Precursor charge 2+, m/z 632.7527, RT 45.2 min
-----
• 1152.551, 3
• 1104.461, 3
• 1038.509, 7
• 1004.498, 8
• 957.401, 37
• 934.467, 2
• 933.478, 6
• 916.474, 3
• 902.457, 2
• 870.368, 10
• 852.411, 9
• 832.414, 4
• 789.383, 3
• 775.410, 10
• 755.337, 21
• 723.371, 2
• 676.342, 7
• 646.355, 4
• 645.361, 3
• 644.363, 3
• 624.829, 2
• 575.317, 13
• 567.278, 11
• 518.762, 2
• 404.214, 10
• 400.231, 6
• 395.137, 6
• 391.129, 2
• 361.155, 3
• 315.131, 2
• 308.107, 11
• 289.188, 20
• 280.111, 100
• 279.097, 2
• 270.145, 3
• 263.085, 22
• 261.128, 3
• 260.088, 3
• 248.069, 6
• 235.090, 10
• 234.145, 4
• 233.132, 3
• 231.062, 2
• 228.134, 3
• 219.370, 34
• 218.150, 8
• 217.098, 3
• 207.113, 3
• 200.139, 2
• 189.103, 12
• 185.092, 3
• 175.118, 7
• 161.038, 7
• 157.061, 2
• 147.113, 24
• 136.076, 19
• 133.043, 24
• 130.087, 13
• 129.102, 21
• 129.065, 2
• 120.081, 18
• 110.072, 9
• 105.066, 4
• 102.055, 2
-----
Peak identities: y1 147.113, y2 218.150, y3 289.188, y4 404.214, y5 567.278, y7 755.337, y8 870.368, y9 957.401, y10 1104.461, b2 308.107, b3 395.137, y1-H2O 129.102, y1-NH3 130.087, y2-H2O 200.139, a1 133.043, a2 280.111, int SDG 260.088, int YD 279.097, int SDGM 391.129, immonium F 120.081, immonium Y 136.076
Peptide candidates: {"C(cam)FSDGMYDAAK": 0.99}
Chemical formula: C53H77N13O19S2
Share of listed intensity explained: 59%
Bond coverage: 9 of 10
Protein: Clathrin heavy chain (Chc, P29742)
Location: 1206-1216
Observed mass: 1263.491 Da
Stretches of unproven order: G5-M6

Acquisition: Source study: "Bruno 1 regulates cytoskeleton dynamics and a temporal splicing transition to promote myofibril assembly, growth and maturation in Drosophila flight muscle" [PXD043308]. The biological material was derived from Drosophila melanogaster. Sample conditions: material: flight muscle. Digestion: trypsin. Spectra from Q Exactive HF, fragmentation method HCD.